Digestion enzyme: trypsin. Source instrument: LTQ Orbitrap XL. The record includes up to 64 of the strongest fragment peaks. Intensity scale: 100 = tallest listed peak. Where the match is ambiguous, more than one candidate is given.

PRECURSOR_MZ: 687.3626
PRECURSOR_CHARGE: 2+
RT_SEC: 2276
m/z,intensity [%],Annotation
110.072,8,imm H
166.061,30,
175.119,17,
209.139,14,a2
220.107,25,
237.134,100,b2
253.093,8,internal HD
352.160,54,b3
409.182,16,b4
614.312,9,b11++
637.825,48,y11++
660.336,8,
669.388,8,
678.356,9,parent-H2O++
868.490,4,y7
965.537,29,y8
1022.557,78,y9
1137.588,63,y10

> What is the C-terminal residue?
K = lysine.

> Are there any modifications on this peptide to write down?
The answer is no.

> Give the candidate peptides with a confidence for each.
- VHDGPPPERLEK (confidence 0.99)

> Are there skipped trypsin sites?
The sequence shows 1: after R9.

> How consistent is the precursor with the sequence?
The expected m/z is 687.3622, making the error +0.5 ppm.